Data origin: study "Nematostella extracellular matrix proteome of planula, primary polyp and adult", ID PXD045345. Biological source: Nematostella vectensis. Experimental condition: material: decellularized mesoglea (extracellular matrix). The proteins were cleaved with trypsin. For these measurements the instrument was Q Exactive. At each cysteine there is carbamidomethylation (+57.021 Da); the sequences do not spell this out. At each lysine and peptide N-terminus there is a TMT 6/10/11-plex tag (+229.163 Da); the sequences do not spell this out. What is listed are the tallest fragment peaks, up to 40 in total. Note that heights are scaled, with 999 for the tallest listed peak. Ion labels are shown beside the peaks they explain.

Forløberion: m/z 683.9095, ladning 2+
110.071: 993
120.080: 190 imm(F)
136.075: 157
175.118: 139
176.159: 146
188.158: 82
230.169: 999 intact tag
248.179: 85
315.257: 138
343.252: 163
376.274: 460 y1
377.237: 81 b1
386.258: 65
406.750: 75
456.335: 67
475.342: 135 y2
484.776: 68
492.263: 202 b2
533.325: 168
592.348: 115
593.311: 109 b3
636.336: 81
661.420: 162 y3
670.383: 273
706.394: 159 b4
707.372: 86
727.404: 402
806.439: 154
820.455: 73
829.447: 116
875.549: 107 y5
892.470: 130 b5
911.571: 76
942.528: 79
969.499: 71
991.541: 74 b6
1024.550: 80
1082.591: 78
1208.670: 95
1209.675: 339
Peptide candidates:
1. FDTLWVK - secure, 99%
Mods: only the fixed ones
Precursor mass error: -1.3 ppm
Explained intensity: 39%
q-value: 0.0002
Species: Nematostella vectensis
Order not shown by the fragments: none